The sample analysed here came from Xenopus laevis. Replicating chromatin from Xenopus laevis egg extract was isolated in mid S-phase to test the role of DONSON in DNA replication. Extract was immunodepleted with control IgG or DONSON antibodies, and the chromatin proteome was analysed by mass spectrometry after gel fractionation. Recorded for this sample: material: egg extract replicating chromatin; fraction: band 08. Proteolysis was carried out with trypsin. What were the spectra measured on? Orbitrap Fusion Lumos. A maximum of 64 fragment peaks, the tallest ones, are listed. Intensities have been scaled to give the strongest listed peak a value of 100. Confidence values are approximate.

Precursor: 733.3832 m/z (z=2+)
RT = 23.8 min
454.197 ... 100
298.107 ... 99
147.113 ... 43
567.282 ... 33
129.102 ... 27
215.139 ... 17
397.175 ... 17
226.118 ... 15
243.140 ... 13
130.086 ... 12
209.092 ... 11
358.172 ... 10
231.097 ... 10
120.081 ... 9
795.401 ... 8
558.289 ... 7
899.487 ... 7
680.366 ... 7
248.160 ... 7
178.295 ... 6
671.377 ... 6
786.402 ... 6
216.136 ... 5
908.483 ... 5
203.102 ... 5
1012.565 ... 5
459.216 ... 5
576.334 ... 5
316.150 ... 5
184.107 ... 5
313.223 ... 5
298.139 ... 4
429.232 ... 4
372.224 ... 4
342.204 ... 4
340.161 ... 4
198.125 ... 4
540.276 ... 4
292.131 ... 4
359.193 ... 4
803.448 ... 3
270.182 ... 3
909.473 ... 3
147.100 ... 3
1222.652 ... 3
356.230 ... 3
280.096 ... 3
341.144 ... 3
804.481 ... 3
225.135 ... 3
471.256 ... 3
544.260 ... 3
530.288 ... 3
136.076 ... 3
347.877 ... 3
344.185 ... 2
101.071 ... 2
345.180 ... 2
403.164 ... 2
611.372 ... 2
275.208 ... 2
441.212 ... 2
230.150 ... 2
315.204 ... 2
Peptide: NKDTVLDIIGVC[+47.9847]K, fairly confident
PTMs: trioxidation on C12
Molecular formula: C61H108N16O23S
Monoisotopic mass: 1464.7494 Da
Matched intensity: 74%
Bond coverage: 10 of 12
Stretches of unproven order: N1-D3
Peak annotations:
m/z 129.10: y1-H2O
m/z 130.09: y1-NH3
m/z 147.11: y1
m/z 225.14: b2-H2O
m/z 226.12: b2-NH3
m/z 270.18: int. IGV
m/z 280.10: y2-H2O
m/z 298.11: y2
m/z 298.14: int. DTV-H2O
m/z 316.15: int. DTV
m/z 340.16: b3-H2O
m/z 341.14: b3-NH3
m/z 342.20: int. LDI
m/z 345.18: int. KDT
m/z 358.17: b3
m/z 397.18: y3
m/z 429.23: int. DTVL
m/z 441.21: b4-H2O
m/z 454.20: y4
m/z 459.22: b4
m/z 540.28: b5-H2O
m/z 558.29: b5
m/z 567.28: y5
m/z 671.38: b6
m/z 680.37: y6
m/z 786.40: b7
m/z 795.40: y7
m/z 899.49: b8
m/z 908.48: y8
m/z 1012.57: b9